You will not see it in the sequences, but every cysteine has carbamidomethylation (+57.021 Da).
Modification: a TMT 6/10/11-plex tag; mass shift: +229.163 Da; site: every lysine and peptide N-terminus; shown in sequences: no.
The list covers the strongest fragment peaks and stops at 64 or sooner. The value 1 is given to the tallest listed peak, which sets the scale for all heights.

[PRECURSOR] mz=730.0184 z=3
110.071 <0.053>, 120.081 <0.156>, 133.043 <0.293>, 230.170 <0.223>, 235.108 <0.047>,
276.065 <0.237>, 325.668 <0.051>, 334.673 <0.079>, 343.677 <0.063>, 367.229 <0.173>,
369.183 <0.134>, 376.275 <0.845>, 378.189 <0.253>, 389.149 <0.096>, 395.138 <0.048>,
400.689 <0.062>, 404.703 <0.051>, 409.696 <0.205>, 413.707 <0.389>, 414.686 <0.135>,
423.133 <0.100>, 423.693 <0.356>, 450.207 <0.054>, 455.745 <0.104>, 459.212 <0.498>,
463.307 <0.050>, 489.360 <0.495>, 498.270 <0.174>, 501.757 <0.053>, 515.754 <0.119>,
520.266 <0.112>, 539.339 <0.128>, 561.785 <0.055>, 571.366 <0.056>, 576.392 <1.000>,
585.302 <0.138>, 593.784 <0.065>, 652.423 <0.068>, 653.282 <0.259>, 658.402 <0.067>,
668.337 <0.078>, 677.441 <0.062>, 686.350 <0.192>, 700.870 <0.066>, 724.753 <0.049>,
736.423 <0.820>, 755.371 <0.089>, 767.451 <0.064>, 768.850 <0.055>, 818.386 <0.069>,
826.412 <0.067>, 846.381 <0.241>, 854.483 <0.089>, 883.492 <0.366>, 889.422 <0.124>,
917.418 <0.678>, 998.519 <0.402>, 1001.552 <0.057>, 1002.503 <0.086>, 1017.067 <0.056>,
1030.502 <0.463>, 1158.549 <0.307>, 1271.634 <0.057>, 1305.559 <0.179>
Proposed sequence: HMSTCALCDFCSLK
Match probability: 99%
Lower-ranked matches: none found
Modifications: only the fixed ones
Formula: C86[13C]8H152N22[15N]2O27S4
Calculated monoisotopic mass: 2187.0351 Da
Precursor mass error: -0.8 ppm
Matched intensity: 79%
Protein: Acrosin-binding protein (ACRBP, Q8NEB7)
Organism: Homo sapiens
Precursor neutral mass: 2187.033 Da
Order not fixed by the main ion series: none
Interpreted peaks:
110.071 <0.053> "imm H", 120.081 <0.156> "imm F", 133.043 <0.293> "imm C(cam)", 230.170 <0.223> "whole tag", 235.108 <0.047> "n/a",
276.065 <0.237> "int(CD)", 325.668 <0.051> "n/a", 334.673 <0.079> "b4-H2O²⁺", 343.677 <0.063> "b4²⁺", 367.229 <0.173> "b1",
369.183 <0.134> "n/a", 376.275 <0.845> "y1", 378.189 <0.253> "n/a", 389.149 <0.096> "int(LCD)", 395.138 <0.048> "int(FCS)",
400.689 <0.062> "n/a", 404.703 <0.051> "n/a", 409.696 <0.205> "n/a", 413.707 <0.389> "n/a", 414.686 <0.135> "b5-H2O²⁺",
423.133 <0.100> "int(CDF)", 423.693 <0.356> "b5²⁺", 450.207 <0.054> "b6-H2O²⁺", 455.745 <0.104> "n/a", 459.212 <0.498> "b6²⁺",
463.307 <0.050> "n/a", 489.360 <0.495> "y2", 498.270 <0.174> "b2", 501.757 <0.053> "n/a", 515.754 <0.119> "b7²⁺",
520.266 <0.112> "n/a", 539.339 <0.128> "n/a", 561.785 <0.055> "n/a", 571.366 <0.056> "n/a", 576.392 <1.000> "y3",
585.302 <0.138> "b3", 593.784 <0.065> "n/a", 652.423 <0.068> "n/a", 653.282 <0.259> "b9²⁺", 658.402 <0.067> "n/a",
668.337 <0.078> "b4-H2O", 677.441 <0.062> "n/a", 686.350 <0.192> "b4", 700.870 <0.066> "n/a", 724.753 <0.049> "n/a",
736.423 <0.820> "y4", 755.371 <0.089> "n/a", 767.451 <0.064> "n/a", 768.850 <0.055> "n/a", 818.386 <0.069> "a5",
826.412 <0.067> "n/a", 846.381 <0.241> "b5", 854.483 <0.089> "n/a", 883.492 <0.366> "y5", 889.422 <0.124> "a6",
917.418 <0.678> "b6", 998.519 <0.402> "y6", 1001.552 <0.057> "n/a", 1002.503 <0.086> "a7", 1017.067 <0.056> "n/a",
1030.502 <0.463> "b7", 1158.549 <0.307> "y7", 1271.634 <0.057> "y8", 1305.559 <0.179> "b9"

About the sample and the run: Taxon: Homo sapiens. Sample conditions: material: sperm from semen; clinical group: normal. Digestion was done with trypsin. Precursors were fragmented using HCD; instrument: Orbitrap Fusion.